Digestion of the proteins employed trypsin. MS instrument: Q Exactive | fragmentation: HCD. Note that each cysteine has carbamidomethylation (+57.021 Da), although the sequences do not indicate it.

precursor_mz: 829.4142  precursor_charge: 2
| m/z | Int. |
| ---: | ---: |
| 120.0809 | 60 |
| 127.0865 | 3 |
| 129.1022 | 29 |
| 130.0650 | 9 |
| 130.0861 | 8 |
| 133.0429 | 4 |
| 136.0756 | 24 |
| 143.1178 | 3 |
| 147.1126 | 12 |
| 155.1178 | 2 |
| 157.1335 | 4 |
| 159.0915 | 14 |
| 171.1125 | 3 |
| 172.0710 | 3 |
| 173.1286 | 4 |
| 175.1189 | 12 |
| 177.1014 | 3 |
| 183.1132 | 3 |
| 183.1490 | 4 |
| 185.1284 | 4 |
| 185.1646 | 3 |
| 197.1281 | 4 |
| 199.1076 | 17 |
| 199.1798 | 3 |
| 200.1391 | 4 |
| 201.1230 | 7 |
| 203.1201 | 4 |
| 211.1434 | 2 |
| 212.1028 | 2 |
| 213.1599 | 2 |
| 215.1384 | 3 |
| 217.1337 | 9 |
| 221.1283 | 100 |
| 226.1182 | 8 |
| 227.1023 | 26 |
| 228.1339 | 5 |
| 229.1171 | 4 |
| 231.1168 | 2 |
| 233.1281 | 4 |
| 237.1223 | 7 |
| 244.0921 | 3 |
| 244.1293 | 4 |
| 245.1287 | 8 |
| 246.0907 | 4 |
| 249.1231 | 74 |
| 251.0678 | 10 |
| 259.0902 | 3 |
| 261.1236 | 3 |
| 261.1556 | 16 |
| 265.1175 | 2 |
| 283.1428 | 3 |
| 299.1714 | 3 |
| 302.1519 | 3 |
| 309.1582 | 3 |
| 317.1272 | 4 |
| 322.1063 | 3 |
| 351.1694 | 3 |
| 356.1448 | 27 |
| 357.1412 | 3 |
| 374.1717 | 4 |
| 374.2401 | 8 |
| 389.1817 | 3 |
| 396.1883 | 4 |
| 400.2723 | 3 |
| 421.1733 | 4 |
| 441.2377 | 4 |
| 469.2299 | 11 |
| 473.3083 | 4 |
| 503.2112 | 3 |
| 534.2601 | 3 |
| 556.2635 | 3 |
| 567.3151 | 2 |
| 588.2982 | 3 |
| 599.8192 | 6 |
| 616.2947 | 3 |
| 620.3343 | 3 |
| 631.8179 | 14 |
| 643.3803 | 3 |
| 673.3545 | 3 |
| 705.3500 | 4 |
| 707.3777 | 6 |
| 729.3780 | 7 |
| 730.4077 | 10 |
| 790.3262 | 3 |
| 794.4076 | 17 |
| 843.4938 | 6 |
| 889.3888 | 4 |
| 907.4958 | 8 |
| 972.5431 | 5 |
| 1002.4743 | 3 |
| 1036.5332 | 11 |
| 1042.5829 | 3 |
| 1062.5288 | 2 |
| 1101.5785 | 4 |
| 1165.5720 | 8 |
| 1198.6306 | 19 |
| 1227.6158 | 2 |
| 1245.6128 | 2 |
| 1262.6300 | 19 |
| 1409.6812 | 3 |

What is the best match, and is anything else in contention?
TFFPEEISSM(ox)VLNK, probability 0.99

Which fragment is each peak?
imm(F) at 120.0809 | y1-H2O at 129.1022 | y1-NH3 at 130.0861 | y1 at 147.1126 | internal IS-CO at 173.1286 | internal IS-H2O at 183.1132 | internal VL-CO at 185.1646 | internal PE-CO at 199.1076 | internal LN-CO at 200.1391 | internal IS at 201.1230 | internal VL at 213.1599 | internal FP-CO at 217.1337 | a2 at 221.1283 | internal PE at 227.1023 | internal LN at 228.1339 | y2-NH3 at 244.1293 | internal FP at 245.1287 | b2 at 249.1231 | internal EE at 259.0902 | y2 at 261.1556 | internal SSM(ox) at 322.1063 | internal PEE at 356.1448 | internal FPE at 374.1717 | y3 at 374.2401 | b3 at 396.1883 | internal SSM(ox)V at 421.1733 | internal PEEI at 469.2299 | y4 at 473.3083 | internal FPEE at 503.2112 | internal PEEIS at 556.2635 | y11-CH4SO^2 at 599.8192 | y11^2 at 631.8179 | y6-CH4SO at 643.3803 | y12-CH4SO^2 at 673.3545 | y12^2 at 705.3500 | y6 at 707.3777 | y7-CH4SO at 730.4077 | y7 at 794.4076 | y8-CH4SO at 843.4938 | y8 at 907.4958 | y9 at 1036.5332 | y10-CH4SO at 1101.5785 | y10 at 1165.5720 | y11-CH4SO at 1198.6306 | y11-NH3 at 1245.6128 | y11 at 1262.6300

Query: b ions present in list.
b2 and b3.

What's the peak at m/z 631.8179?
The ion at m/z 631.8179 is y11^2, corresponding to the last 11 residues (PEEISSMVLNK), charge 2+.

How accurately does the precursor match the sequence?
The theoretical m/z is 829.4107, which gives an error of +4.2 ppm.

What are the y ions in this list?
y1, y2, y3, y4, y6, y7, y8, y9, y10, y11 and y12.